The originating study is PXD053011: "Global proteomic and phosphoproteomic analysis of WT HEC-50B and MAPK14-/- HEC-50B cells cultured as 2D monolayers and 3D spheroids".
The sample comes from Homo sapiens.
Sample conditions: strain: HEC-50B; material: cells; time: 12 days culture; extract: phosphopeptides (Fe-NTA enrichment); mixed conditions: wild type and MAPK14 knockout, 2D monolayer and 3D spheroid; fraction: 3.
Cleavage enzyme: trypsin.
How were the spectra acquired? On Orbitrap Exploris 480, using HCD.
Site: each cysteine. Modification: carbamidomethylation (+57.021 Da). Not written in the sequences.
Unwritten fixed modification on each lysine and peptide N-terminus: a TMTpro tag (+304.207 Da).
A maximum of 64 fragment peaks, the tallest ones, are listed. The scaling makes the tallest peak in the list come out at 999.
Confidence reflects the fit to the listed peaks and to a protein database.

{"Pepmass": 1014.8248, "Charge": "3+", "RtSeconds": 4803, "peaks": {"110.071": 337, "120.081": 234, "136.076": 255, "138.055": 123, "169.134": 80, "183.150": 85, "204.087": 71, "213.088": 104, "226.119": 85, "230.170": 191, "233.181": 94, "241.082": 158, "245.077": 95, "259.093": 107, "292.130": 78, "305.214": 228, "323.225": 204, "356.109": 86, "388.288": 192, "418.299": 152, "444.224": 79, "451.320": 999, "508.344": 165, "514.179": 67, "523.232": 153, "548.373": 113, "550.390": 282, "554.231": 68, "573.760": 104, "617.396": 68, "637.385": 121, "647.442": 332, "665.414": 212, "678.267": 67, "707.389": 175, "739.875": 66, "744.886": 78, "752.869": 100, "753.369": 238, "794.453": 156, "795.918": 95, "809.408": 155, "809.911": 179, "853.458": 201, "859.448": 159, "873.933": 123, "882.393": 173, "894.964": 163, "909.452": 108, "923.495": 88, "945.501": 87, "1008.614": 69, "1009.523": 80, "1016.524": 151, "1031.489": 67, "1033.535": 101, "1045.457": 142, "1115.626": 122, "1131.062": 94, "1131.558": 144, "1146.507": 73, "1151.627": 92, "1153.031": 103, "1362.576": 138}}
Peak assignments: 451.320 y1, 508.344 y2, 637.385 y3, 853.458 y5, 1016.524 y6, 882.393 b5, 1045.457 b6, 1146.507 b7, 1362.576 b9, 120.081 immonium F, 136.076 immonium Y, 305.214 intact tag
Best candidate: SCSENYTTDFIYQLYSEEGK, strong
Modifications: only the fixed ones
Theoretical neutral mass: 3041.4461 Da
Precursor error: +2.1 ppm
Matched intensity: 30%
Bonds covered: 9 of 19
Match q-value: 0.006
Source protein: ATP-dependent 6-phosphofructokinase, platelet type (PFKP, Q01813)
Location: 640-659
Taxon: Homo sapiens
Precursor neutral mass: 3041.453 Da
Residues the ladder does not order: S1-N5, T8-D9, F10-L14, S16-E17